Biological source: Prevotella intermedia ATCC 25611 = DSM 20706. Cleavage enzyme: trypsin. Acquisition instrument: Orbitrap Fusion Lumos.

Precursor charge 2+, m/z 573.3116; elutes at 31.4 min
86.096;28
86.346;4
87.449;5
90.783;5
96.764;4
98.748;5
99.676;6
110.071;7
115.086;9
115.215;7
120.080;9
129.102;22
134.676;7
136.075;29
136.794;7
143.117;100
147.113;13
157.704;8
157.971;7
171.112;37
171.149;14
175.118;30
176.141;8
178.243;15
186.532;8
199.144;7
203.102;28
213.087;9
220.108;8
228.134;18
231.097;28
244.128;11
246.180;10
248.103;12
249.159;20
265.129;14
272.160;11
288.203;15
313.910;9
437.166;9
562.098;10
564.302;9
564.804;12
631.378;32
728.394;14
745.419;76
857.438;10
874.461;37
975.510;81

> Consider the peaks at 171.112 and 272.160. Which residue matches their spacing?
With a residue mass of 101.048, threonine (T) matches the gap of 101.048.

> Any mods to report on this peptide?
No modification to report.

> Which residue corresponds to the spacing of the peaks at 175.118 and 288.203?
Gap of 113.085 observed, consistent with residue mass 113.084 for leucine or isoleucine (L/I).

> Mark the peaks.
175.118 y1 +R; 288.203 y2 +I; 631.378 y5 +TEL; 745.419 y6 +N; 874.461 y7 +E; 975.510 y8 +T; 171.112 b2 +GI; 272.160 b3 +T; 728.394 y6-NH3; 857.438 y7-NH3; 143.117 a2; 564.302 parent-H2O 2+; 203.102 int. TE-CO; 213.087 int. TE-H2O; 231.097 int. TE; 86.096 L/I immonium; 564.804 parent-H2O 2+ isotope

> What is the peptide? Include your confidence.
GITENTELIR - 0.99

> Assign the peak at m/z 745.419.
Identity of m/z 745.419: y6 - the last 6 residues (NTELIR), charge 1+.

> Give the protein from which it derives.
TonB-dependent receptor (CTM50_11335, A0A2D3NDY6), residues 680 to 689 (other genes whose proteins hold it: 7).